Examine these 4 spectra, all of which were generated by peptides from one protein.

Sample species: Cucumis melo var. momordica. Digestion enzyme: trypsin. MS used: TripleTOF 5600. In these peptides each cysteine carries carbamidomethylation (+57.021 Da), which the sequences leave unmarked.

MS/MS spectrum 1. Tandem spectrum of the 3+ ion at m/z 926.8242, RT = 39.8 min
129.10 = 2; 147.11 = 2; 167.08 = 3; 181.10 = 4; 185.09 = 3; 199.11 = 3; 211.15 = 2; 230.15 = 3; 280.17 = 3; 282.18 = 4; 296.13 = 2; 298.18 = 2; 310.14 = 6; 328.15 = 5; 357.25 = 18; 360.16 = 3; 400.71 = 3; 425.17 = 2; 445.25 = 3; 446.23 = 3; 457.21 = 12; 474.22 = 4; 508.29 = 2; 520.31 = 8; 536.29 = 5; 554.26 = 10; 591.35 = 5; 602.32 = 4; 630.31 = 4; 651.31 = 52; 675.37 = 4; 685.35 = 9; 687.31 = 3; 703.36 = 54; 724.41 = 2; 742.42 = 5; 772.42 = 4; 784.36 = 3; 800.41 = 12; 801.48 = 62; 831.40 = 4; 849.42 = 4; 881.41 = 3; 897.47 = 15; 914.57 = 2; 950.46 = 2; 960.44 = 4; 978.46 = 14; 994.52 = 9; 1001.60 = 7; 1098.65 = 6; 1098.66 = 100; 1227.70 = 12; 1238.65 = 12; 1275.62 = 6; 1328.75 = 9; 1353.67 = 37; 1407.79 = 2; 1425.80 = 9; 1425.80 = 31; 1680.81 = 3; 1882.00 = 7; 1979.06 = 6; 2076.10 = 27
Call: TKSESGLPPPPFDPTEPSIPIAYPIK (99%)
Peak identities: y10 at 1098.66, y7 at 801.48, b7 at 703.36, int. PPPPFD at 651.31, b13 at 1353.67, y19 at 2076.10, y3 at 357.25, b9 at 897.47, y11 at 1227.70, b8 at 800.41, b12 at 1238.65, int. PPFD at 457.21, int. PPPFD at 554.26, y13 at 1425.80, b7-H2O at 685.35, y12 at 1328.75, b10 at 994.52, y4 at 520.31, y9 at 1001.60, y17 at 1882.00, int. PTE-H2O at 310.14, y18 at 1979.06, y5 at 591.35, int. PTE at 328.15, int. PPPPF at 536.29, a7 at 675.37, a8 at 772.42, int. PT-H2O at 181.10, int. PIA at 282.18, b2 at 230.15, b8(2+) at 400.71, int. PIAY at 445.25, int. PS at 185.09, b4 at 446.23, int. PFD at 360.16, int. PSI-H2O at 280.17, b16 at 1680.81, int. PT at 199.11, int. PS-H2O at 167.08, y1-H2O at 129.10, y8 at 914.57, int. LP at 211.15, int. PSI at 298.18, y13-H2O at 1407.79, y1 at 147.11

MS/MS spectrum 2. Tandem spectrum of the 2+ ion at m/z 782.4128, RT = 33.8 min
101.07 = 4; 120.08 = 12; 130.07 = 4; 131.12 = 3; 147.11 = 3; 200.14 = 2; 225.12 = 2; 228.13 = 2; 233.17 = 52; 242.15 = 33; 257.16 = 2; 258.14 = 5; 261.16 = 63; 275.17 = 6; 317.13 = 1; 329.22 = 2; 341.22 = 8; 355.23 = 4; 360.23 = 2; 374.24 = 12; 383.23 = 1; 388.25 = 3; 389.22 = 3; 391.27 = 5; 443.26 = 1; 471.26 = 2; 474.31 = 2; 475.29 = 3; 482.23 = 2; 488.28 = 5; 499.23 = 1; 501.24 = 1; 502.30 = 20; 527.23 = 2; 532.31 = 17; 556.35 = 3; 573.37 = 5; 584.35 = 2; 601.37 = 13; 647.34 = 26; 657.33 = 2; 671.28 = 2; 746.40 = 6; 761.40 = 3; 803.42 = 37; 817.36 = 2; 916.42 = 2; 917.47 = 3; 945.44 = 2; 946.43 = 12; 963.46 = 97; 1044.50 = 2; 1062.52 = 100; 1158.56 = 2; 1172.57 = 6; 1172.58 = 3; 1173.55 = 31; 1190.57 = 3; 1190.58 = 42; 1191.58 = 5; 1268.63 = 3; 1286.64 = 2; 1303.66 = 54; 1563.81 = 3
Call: FIIQVCGVDGSIQK (99%)
Peak identities: y10 at 1062.52, y9 at 963.46, b2 at 261.16, y12 at 1303.66, a2 at 233.17, y11 at 1190.58, y8 at 803.42, int. IQ at 242.15, y11-NH3 at 1173.55, y6 at 647.34, b4 at 502.30, y5 at 532.31, b5 at 601.37, immonium F at 120.08, b3 at 374.24, y9-NH3 at 946.43, int. IQV at 341.22, y7 at 746.40, y2 at 275.17, y11-H2O at 1172.57, y2-NH3 at 258.14, a5 at 573.37, y11 isotope at 1191.58, immonium Q at 101.07, int. IIQ at 355.23, b6 at 761.40, y1 at 147.11, precursor at 1563.81, y4 at 475.29, y3 at 388.25, b11-H2O at 1158.56, b5-NH3 at 584.35, y2-H2O at 257.16, y9-H2O at 945.44, int. QV at 228.13, int. QV-CO at 200.14, a4 at 474.31, y12-NH3 at 1286.64, y9(2+) at 482.23, int. VCG at 317.13

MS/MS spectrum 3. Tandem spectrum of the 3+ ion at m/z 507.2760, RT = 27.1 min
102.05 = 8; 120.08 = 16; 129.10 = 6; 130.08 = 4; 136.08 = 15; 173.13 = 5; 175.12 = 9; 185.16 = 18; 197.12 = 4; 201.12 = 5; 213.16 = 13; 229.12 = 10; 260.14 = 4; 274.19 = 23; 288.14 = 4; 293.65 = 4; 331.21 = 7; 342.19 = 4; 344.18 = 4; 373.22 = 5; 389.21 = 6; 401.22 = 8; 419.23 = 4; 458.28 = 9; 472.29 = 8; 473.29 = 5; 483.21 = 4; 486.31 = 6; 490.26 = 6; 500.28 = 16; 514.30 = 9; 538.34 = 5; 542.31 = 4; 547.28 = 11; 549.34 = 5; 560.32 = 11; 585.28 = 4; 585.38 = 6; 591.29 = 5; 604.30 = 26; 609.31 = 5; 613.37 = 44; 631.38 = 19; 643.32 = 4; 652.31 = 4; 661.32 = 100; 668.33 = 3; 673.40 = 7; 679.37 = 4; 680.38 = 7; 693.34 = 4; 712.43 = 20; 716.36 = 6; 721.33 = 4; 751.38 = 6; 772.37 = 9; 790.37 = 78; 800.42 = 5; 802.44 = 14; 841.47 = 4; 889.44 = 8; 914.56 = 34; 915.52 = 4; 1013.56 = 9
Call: VLGTFIVEGGGTDVR (99%)
Peak identities: y7 at 661.32, y8 at 790.37, b6-H2O at 613.37, y6 at 604.30, y2 at 274.19, b7-H2O at 712.43, b6 at 631.38, a2 at 185.16, immonium F at 120.08, b5-H2O at 500.28, b2 at 213.16, y5 at 547.28, int. VE at 229.12, y8-H2O at 772.37, y1 at 175.12, y9 at 889.44, immonium E at 102.05, y4 at 490.26, int. VE-CO at 201.12, y6-H2O(2+) at 293.65, y7-H2O at 643.32, int. LGTF at 419.23, b8-H2O at 841.47

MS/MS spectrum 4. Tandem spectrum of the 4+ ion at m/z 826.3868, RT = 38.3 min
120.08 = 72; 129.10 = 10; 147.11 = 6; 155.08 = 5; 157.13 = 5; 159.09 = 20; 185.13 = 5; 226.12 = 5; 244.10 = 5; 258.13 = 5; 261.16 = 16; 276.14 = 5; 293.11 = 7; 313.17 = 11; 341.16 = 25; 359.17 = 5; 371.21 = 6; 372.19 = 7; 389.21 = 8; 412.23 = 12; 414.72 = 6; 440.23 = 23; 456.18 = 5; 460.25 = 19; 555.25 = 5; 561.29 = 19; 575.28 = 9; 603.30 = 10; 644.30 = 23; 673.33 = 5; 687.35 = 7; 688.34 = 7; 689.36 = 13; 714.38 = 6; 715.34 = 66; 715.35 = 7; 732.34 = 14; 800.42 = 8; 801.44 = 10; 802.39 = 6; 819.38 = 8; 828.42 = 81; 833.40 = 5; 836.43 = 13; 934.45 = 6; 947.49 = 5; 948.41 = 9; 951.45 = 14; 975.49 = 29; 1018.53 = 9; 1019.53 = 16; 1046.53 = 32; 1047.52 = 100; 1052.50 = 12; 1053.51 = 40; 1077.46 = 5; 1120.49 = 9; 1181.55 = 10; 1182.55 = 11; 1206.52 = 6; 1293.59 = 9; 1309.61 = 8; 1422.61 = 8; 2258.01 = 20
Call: RDDVSAAIFAPGWVYESEQETDFQTAQNK (99%)
Peak identities: b8 at 828.42, immonium F at 120.08, b7 at 715.34, b10 at 1046.53, b9 at 975.49, int. PGW at 341.16, b6 at 644.30, int. PGWV at 440.23, immonium W at 159.09, y4 at 460.25, y5 at 561.29, y2 at 261.16, y8 at 951.45, y7 at 836.43, y6 at 689.36, y9 at 1052.50, y10 isotope at 1182.55, y10 at 1181.55, y1-H2O at 129.10, a10 at 1018.53, y19-NH3(2+) at 1120.49, a8 at 800.42, y11 at 1309.61, y3 at 389.21, y3-NH3 at 372.19, a7 at 687.35, int. YE at 293.11, y3-H2O at 371.21, b8(2+) at 414.72, y1 at 147.11, int. AI-CO at 157.13, a9 at 947.49, int. PG at 155.08, int. AI at 185.13, int. APG at 226.12, b5-H2O at 555.25

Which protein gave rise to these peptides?
mannosyl-glycoprotein endo-beta-N-acetylglucosaminidase (E5676_scaffold529G00270, A0A5A7SX49).

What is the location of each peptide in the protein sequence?
TKSESGLPPPPFDPTEPSIPIAYPIK (9-34), VLGTFIVEGGGTDVR (132-146), RDDVSAAIFAPGWVYESEQETDFQTAQNK (296-324), FIIQVCGVDGSIQK (660-673).

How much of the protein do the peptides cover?
Sequence coverage is 12% (84 of 686 residues).